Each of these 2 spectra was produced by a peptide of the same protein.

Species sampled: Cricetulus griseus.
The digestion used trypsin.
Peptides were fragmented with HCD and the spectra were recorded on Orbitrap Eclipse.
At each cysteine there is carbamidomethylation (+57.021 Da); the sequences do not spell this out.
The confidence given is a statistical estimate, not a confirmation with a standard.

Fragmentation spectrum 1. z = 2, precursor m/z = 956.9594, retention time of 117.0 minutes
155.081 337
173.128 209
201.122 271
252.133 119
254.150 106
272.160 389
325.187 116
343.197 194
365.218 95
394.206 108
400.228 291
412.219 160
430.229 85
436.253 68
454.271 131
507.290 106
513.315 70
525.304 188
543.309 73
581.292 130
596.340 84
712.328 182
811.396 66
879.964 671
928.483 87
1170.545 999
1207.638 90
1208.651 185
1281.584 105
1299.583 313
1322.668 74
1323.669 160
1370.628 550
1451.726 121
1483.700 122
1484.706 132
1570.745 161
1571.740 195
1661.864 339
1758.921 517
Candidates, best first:
  SLAASLAEPDFVMTDFAK [90%]
Assignments: {"a2": 173.128, "b2": 201.122, "b3-H2O": 254.150, "b3": 272.160, "b4-H2O": 325.187, "b4": 343.197, "y3": 365.218, "b5-H2O": 412.219, "b5": 430.229, "b6-H2O": 525.304, "b6": 543.309, "y5": 581.292, "b7-H2O": 596.340, "y6": 712.328, "y7": 811.396, "y10": 1170.545, "y11-H2O": 1281.584, "y11": 1299.583, "y12": 1370.628, "y13": 1483.700, "y13 isotope": 1484.706, "y14": 1570.745, "y14 isotope": 1571.740}

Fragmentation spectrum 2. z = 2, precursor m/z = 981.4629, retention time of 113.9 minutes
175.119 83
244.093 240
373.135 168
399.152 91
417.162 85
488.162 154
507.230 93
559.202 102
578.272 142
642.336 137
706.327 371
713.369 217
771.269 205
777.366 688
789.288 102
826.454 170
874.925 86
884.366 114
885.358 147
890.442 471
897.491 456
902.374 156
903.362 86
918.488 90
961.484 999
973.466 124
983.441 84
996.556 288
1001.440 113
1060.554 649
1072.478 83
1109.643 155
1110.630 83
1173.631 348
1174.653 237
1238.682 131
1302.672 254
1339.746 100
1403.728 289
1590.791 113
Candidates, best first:
  NEEDATELVALAQAM(ox)NAR [99%]
Assignments: {"y1": 175.119, "b2": 244.093, "b3": 373.135, "int(EDAT)": 417.162, "b4": 488.162, "y4": 507.230, "b5": 559.202, "y5": 578.272, "y6": 706.327, "y7-CH4SO": 713.369, "b7-H2O": 771.269, "y7": 777.366, "b7": 789.288, "y8-CH4SO": 826.454, "b8-H2O": 884.366, "y8": 890.442, "y9-CH4SO": 897.491, "b8": 902.374, "y9": 961.484, "b9-H2O": 983.441, "y10-CH4SO": 996.556, "b9": 1001.440, "y10": 1060.554, "b10": 1072.478, "y11-CH4SO": 1109.643, "y11": 1173.631, "y12-CH4SO": 1238.682, "y12": 1302.672, "y13": 1403.728}

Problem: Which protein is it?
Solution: Ubiquitin-like modifier-activating enzyme 1 (Uba1, G3IBG3).

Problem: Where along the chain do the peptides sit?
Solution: SLAASLAEPDFVMTDFAK (305-322), NEEDATELVALAQAMNAR (351-368).

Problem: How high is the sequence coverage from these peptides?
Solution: 3% of the protein: 36 of 1058 residues.